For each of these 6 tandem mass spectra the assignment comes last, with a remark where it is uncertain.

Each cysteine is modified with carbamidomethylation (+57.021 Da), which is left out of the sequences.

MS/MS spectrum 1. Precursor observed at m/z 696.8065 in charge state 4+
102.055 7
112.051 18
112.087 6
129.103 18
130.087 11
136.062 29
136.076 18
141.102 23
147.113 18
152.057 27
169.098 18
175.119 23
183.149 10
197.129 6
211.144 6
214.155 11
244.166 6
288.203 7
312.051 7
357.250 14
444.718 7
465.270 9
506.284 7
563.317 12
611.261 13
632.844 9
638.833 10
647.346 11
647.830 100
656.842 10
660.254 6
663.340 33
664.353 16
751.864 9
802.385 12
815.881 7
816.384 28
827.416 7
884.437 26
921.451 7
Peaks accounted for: 112.09 -> imm R-NH3, 136.08 -> imm Y, 175.12 -> y1, 506.28 -> y4, 611.26 -> b11-H3PO4++, 660.25 -> b11++, 664.35 -> y6, 827.42 -> y7, 884.44 -> y8
Proposed sequence: RSRT(ph)PM(ox)T(ph)GQGAPAGGQ(deam)GIGYTGPPHR
Match probability: 30%
Alternative assignments: RS(ph)RT(ph)PM(ox)TGQGAPAGGQGIGYTGPPHR isolated at M+1 15%; RSRT(ph)PM(ox)T(ph)GQGAPAGGQGIGYTGPPHR isolated at M+1 10%

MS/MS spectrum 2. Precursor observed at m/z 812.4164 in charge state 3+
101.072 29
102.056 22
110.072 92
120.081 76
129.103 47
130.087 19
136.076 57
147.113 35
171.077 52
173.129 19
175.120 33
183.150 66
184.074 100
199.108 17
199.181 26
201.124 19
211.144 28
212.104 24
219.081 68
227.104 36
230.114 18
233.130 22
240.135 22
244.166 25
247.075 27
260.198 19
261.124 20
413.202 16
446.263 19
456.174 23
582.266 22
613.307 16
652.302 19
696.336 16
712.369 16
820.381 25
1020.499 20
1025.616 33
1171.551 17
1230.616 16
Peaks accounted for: 101.07 -> a1, 102.06 -> imm E, 110.07 -> imm H, 129.10 -> y1-H2O, 130.09 -> y1-NH3, 147.11 -> y1, 230.11 -> a2, 260.20 -> y2, 446.26 -> y4, 582.27 -> b11-H2O++, 696.34 -> b13-H2O++, 1025.62 -> y9
Proposed sequence: QESIAEAVSHEVEPIQQIGELK isolated at M+1
Match probability: 50%
Alternative assignments: Q(deam)ESIAEAVSHEVEPIQQIGELK 5%

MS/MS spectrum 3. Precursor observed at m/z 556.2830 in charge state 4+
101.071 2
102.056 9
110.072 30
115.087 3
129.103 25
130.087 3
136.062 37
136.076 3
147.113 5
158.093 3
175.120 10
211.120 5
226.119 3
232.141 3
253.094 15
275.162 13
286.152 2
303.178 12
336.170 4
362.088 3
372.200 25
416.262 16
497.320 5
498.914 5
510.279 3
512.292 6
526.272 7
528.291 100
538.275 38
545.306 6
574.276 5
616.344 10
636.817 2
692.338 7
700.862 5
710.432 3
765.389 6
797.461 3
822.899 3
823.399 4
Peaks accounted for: 101.07 -> imm Q, 102.06 -> imm E, 110.07 -> imm H, 158.09 -> y1-NH3, 175.12 -> y1, 232.14 -> y2, 253.09 -> b2, 286.15 -> y3-NH3, 303.18 -> y3, 416.26 -> y4, 528.29 -> int(KERN), 545.31 -> y5, 616.34 -> y6, 636.82 -> y11++, 692.34 -> b6, 700.86 -> y12++, 765.39 -> y13++, 822.90 -> y14++, 823.40 -> y14++ iso1
Proposed sequence: HDKPVDEKERNEQAEIAGR isolated at M+1
Match probability: 99%
Alternative assignments: none close
Formula: C91H149N31O34
Share of listed intensity explained: 55%
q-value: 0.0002
Protein: glycerol-3-phosphate dehydrogenase (NCU05454, F5HHQ6)
Protein's organism: Neurospora crassa
Order taken from the database: H1-D2, K3-V5, E9-Q13

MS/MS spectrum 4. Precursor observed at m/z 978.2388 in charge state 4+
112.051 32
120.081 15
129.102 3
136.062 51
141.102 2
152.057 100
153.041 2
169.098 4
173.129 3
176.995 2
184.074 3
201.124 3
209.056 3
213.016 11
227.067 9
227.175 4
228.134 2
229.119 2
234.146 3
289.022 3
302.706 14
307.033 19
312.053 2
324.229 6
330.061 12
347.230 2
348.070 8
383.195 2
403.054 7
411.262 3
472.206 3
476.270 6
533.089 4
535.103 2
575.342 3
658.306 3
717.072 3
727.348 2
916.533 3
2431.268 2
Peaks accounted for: 120.08 -> imm F, 129.10 -> y1-H2O, 173.13 -> a2, 201.12 -> b2, 234.15 -> y2, 347.23 -> y3, 476.27 -> y4, 575.34 -> y5, 916.53 -> y8
Proposed sequence: SLTGGTNNNGQFPASSEVS(ph)PLLIVQQCLDLLVELSK isolated at M+1
Match probability: 25%
Alternative assignments: SLT(ph)GGTNNNGQFPASSEVSPLLIVQQCLDLLVELSK isolated at M+1 10%; SLTGGT(ph)NNNGQFPASSEVSPLLIVQQCLDLLVELSK isolated at M+1 5%; SLTGGTNNNGQFPAS(ph)SEVSPLLIVQQCLDLLVELSK isolated at M+1 5%

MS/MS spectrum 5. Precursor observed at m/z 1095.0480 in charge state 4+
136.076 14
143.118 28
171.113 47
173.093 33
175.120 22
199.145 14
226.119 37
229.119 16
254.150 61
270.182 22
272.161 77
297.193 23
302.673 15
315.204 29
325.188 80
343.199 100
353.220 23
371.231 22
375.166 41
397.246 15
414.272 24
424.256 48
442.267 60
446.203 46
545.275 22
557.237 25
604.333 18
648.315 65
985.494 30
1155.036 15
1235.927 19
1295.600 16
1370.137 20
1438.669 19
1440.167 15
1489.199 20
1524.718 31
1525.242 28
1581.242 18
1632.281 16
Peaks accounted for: 136.08 -> imm Y, 143.12 -> a2, 171.11 -> b2, 173.09 -> int(AT), 175.12 -> y1, 199.15 -> int(VV), 229.12 -> int(VE), 254.15 -> b3-H2O, 270.18 -> int(AVV), 272.16 -> b3, 302.67 -> y4++, 315.20 -> a4, 325.19 -> b4-H2O, 343.20 -> b4, 371.23 -> int(TAVV), 375.17 -> int(PYN), 414.27 -> a5, 424.26 -> b5-H2O, 442.27 -> b5, 446.20 -> int(PYNA), 604.33 -> y4, 648.32 -> y10++, 985.49 -> y16++, 1155.04 -> y19++, 1235.93 -> y32+++, 1295.60 -> y10, 1370.14 -> y23++, 1438.67 -> y24++, 1489.20 -> y25++, 1524.72 -> y26++, 1581.24 -> y27++
Proposed sequence: VATAVVEPYNAVLATHSTLEHSDVTFLVDNEAVYDICRR isolated at M+2
Match probability: 75%
Alternative assignments: VATAVVEPYN(deam)AVLATHSTLEHSDVTFLVDNEAVYDICRR isolated at M+1 10%
Protein: Tubulin alpha-A chain (tba-1, P38668)
Protein's organism: Neurospora crassa

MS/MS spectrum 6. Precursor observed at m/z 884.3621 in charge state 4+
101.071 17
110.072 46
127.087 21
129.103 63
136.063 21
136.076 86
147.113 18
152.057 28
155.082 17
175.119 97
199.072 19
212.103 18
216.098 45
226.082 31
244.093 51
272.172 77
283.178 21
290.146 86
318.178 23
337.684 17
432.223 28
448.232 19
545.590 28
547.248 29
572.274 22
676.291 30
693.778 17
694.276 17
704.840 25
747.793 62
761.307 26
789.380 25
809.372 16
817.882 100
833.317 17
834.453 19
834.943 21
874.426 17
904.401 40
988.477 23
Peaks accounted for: 101.07 -> imm Q, 110.07 -> imm H, 127.09 -> int(GP-CO), 155.08 -> int(GP), 175.12 -> y1, 216.10 -> a2, 226.08 -> b2-H2O, 244.09 -> b2, 290.15 -> y2, 337.68 -> y5++, 545.59 -> y14+++, 572.27 -> y10++, 704.84 -> y12++, 809.37 -> y14-NH3++, 817.88 -> y14++, 874.43 -> y15++
Proposed sequence: NEDQEGS(ph)VHS(ph)AEDVQLPEHQGPEGEIRDDR isolated at M+2
Match probability: 55%
Alternative assignments: NEDQEGS(ph)VHS(ph)AEDVQ(deam)LPEHQGPEGEIRDDR isolated at M+1 30%
Protein: Ataxin-10 homolog (NCU03964, Q7RZA4)
Protein's organism: Neurospora crassa

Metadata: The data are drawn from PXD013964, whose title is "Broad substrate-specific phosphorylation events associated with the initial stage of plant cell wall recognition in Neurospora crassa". Origin (species): Neurospora crassa. Peptides were generated by digestion with trypsin. Acquisition was done on Q Exactive.